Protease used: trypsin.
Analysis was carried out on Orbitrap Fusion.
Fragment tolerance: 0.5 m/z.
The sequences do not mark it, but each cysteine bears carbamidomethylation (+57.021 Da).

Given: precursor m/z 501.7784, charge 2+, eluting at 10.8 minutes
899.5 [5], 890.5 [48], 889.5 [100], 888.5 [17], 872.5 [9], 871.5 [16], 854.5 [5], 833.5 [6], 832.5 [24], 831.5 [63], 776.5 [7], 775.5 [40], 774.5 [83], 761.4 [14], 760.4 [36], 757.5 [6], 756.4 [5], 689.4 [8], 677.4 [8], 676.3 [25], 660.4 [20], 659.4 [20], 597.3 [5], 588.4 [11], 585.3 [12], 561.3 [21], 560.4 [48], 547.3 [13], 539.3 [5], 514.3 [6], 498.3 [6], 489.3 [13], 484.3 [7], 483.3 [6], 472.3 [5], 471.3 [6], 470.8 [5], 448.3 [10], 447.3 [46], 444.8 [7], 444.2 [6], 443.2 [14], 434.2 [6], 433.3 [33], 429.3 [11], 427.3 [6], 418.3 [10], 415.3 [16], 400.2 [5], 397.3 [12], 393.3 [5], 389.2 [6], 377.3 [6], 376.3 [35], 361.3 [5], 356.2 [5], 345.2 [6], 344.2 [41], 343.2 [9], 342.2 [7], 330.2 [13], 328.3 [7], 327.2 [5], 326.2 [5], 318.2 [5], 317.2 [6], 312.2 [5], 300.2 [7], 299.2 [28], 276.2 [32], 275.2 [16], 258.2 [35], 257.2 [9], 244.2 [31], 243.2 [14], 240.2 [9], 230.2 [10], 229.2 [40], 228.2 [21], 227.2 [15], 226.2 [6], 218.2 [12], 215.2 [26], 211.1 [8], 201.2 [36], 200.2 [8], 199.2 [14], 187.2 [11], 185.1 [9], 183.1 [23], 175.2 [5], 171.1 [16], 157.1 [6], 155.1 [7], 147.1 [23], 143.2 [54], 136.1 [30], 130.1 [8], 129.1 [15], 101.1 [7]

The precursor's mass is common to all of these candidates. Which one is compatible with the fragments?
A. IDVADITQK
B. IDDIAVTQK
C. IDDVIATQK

Answer: C
Matching b and y ions: 10 for A, 10 for B and 13 for C.

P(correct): 0.99
Peak identities: 147.1 = y1+ | 275.2 = y2+ | 376.3 = y3+ | 447.3 = y4+ | 560.4 = y5+ | 659.4 = y6+ | 330.2 = y6++ | 774.5 = y7+ | 889.5 = y8+ | 229.2 = b2+ | 344.2 = b3+ | 443.2 = b4+ | 129.1 = y1-H2O+ | 257.2 = y2-H2O+ | 258.2 = y2-NH3+ | 429.3 = y4-H2O+ | 756.4 = y7-H2O+ | 757.5 = y7-NH3+ | 871.5 = y8-H2O+ | 211.1 = b2-H2O+ | 326.2 = b3-H2O+ | 201.2 = a2+ | 415.3 = a4+ | 377.3 = y3+ iso1 | 448.3 = y4+ iso1 | 561.3 = y5+ iso1 | 775.5 = y7+ iso1 | 890.5 = y8+ iso1